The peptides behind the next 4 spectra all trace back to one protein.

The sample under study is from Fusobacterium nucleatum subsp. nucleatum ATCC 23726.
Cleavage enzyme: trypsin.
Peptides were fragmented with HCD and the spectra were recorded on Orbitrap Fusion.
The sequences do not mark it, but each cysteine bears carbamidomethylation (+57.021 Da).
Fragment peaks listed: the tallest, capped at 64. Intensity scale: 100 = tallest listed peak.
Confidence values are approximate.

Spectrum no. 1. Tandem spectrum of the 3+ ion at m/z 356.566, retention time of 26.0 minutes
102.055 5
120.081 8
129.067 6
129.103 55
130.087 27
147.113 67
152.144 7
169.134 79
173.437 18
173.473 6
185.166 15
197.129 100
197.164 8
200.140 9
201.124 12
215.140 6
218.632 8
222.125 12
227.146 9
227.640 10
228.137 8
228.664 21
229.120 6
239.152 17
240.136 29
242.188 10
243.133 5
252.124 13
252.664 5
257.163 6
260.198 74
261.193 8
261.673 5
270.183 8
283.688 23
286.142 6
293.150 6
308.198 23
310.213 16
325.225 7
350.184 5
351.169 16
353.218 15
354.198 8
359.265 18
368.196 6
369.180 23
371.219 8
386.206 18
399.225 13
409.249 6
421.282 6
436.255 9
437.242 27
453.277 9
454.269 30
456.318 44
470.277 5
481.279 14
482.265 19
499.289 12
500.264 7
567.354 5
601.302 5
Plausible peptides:
1) QKELLPVIK	almost certain
Annotation: y1 147.113, y2 260.198, y3 359.265, y4 456.318, y4^2+ 228.664, b2 257.163, b3 386.206, b4 499.289, y1-18 129.103, y1-17 130.087, y2-18 242.188, b2-18 239.152, b2-17 240.136, b3-18 368.196, b3-17 369.180, b4-18 481.279, b4-17 482.265, internal-LPV 310.213, imm E 102.055

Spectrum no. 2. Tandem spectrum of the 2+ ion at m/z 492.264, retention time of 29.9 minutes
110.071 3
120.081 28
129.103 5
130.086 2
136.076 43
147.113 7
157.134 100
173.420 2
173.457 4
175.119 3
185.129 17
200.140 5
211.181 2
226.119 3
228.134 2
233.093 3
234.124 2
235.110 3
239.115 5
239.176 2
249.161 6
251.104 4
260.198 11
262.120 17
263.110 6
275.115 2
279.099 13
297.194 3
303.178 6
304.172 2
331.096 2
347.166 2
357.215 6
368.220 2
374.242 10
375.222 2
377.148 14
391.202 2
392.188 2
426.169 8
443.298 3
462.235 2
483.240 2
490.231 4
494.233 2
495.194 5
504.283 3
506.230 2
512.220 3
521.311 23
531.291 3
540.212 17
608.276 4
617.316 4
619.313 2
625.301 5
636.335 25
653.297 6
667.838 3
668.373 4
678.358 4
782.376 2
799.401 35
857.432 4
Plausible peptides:
1) ALYDFNIK	highly likely
2) ALYDFNLK	less likely
Annotation (top candidate): y1 147.113, y2 260.198, y3 374.242, y4 521.311, y5 636.335, y6 799.401, b2 185.129, y1-18 129.103, y1-17 130.086, y3-17 357.215, y4-17 504.283, y5-17 619.313, y6-17 782.376, y6-18^2+ 391.202, a2 157.134, internal-NI-28 200.140, internal-NI 228.134, internal-FN-28 234.124, internal-YD-28 251.104, internal-FN 262.120, internal-YD 279.099, internal-DFN 377.148, internal-YDF 426.169, internal-DFNI 490.231, internal-YDFN 540.212, imm F 120.081, imm Y 136.076

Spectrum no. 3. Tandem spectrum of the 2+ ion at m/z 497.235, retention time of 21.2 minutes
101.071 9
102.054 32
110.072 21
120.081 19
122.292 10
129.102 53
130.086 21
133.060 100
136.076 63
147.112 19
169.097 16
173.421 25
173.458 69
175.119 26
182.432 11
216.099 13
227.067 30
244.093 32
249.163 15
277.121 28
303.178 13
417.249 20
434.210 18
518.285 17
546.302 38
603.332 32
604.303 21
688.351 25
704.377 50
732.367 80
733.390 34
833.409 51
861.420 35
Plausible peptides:
1) RIFEGEEN	highly likely
Annotation: y1 133.060, b4 546.302, b5 603.332, b6 732.367, b7 861.420, y2-18 244.093, a6 704.377, a7 833.409, imm E 102.054, imm F 120.081

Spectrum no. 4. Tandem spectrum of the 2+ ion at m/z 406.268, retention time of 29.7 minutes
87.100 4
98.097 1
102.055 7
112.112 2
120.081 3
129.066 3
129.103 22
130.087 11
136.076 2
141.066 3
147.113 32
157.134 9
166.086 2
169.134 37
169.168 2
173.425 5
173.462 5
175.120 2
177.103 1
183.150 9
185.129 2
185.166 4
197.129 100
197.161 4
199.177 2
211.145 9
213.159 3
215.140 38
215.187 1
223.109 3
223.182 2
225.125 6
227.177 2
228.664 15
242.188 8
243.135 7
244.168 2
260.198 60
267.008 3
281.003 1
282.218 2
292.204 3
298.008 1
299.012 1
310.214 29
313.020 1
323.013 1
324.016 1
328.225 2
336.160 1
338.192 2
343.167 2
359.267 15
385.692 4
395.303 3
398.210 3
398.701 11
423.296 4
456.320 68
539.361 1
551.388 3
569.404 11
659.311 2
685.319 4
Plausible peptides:
1) ELLPVIK	highly likely
Annotation: y1 147.113, y2 260.198, y3 359.267, y4 456.320, y4^2+ 228.664, y5 569.404, b2 243.135, y1-18 129.103, y1-17 130.087, y2-18 242.188, b2-18 225.125, a1 102.055, a2 215.140, a3 328.225, internal-PV-28 169.134, internal-LP-28 183.150, internal-VI-28 185.166, internal-PV 197.129, internal-LP 211.145, internal-VI 213.159, internal-LL 227.177, internal-LPV 310.214, internal-LLPV 423.296

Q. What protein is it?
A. Putative alanine racemase (HMPREF0397_1525, D5RE90).

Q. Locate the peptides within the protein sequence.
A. QKELLPVIK (26-34), ELLPVIK (28-34), ALYDFNIK (48-55), RIFEGEEN (352-359).

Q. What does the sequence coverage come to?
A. Sequence coverage is 7% (25 of 359 residues).